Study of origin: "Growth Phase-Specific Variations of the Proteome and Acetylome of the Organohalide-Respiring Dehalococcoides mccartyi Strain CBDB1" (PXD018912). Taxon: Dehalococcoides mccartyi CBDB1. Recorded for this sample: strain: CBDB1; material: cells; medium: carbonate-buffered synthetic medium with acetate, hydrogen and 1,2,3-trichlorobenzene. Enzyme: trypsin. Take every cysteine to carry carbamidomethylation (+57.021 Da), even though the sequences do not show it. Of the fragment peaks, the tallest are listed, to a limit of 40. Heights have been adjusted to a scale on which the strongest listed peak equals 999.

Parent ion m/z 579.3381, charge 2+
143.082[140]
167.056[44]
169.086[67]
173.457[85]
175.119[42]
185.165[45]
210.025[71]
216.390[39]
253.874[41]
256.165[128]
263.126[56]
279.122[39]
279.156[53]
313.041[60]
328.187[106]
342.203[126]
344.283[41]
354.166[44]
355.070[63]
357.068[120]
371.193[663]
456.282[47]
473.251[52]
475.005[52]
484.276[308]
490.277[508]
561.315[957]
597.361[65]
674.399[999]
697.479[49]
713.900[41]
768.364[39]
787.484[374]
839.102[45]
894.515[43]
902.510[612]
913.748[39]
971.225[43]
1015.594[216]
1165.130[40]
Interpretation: (carb)-VIDLIAPFAR 85%; else something else 15%
PTMs: carbamylation on the N-terminus
Calculated mass: 1156.6604 Da
Precursor mass error: +1.0 ppm
Matched intensity: 80%
Backbone bonds with an ion: 7 of 9
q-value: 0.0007
From protein: ATP synthase subunit beta (atpD, Q3ZZT7)
Position in protein: 133-142
Measured neutral mass: 1156.662 Da
Order not fixed by the main ion series: P7-A9
Peak assignments:
143.082: b1+
175.119: y1+
256.165: b2+
342.203: internal IDL
371.193: b3+
456.282: a4+
473.251: y4-NH3+
484.276: b4+
490.277: y4+
561.315: y5+
597.361: b5+
674.399: y6+
787.484: y7+
894.515: b8-H2O+
902.510: y8+
1015.594: y9+